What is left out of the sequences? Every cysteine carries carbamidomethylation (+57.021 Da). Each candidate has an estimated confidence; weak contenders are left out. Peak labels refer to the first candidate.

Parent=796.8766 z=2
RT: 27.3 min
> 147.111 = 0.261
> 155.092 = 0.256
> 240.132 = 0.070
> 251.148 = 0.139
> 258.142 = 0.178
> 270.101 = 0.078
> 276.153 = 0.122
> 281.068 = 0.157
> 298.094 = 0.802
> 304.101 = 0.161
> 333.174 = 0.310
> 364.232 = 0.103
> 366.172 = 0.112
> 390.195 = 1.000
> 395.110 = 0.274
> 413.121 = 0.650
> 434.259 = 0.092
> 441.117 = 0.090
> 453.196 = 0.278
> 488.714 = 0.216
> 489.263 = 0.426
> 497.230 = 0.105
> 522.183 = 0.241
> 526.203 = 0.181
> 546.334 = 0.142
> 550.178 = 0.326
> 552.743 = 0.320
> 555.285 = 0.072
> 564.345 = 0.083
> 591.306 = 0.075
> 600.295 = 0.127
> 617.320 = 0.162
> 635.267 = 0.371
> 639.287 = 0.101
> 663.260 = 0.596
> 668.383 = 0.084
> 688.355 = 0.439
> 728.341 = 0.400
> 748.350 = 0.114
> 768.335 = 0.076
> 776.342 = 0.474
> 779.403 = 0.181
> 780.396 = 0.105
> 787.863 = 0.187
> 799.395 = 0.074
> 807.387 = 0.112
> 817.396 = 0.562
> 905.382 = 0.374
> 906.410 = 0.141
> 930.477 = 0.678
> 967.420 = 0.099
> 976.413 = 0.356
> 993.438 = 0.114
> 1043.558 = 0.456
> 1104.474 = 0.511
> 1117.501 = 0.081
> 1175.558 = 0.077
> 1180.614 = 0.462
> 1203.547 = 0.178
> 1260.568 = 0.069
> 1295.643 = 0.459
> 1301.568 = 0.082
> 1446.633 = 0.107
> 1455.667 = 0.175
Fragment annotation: 147.111 [y1]; 276.153 [y2]; 333.174 [y3]; 390.195 [y4]; 489.263 [y5]; 617.320 [y6]; 688.355 [y7]; 817.396 [y8]; 930.477 [y9]; 1043.558 [y10]; 1180.614 [y11]; 1295.643 [y12]; 1455.667 [y13]; 728.341 [y13++]; 298.094 [b2]; 413.121 [b3]; 550.178 [b4]; 663.260 [b5]; 776.342 [b6]; 905.382 [b7]; 453.196 [b7++]; 976.413 [b8]; 488.714 [b8++]; 1104.474 [b9]; 552.743 [b9++]; 1203.547 [b10]; 1260.568 [b11]; 1446.633 [b13]; 258.142 [y2-H2O]; 600.295 [y6-NH3]; 799.395 [y8-H2O]; 395.110 [b3-H2O]; 270.101 [a2]; 522.183 [a4]; 635.267 [a5]; 748.350 [a6]; 1175.558 [a10]; 787.863 [precursor-H2O++]; 251.148 [int. HL]; 364.232 [int. HLI]; 366.172 [int. DHL]; 526.203 [int. CDHL]
Leading candidate: HCDHLIEAQVGGEK
Conf.: very high
Calculated monoisotopic mass: 1591.7413 Da | Mass error: -1.7 ppm | Matched intensity: 84% | Cleavages seen: 13 of 13 | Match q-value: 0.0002 | Organism: Homo sapiens | Precursor neutral mass: 1591.739 Da | Stretches of unproven order: none

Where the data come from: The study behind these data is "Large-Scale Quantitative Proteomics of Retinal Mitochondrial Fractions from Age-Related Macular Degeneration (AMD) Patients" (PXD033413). Sample origin: Homo sapiens. Experimental condition: material: retinal pigment epithelium, organelle-enriched fraction; clinical group: early AMD (Minnesota Grading System stage 2). Protein cleavage by trypsin. Instrument = Orbitrap Fusion Lumos.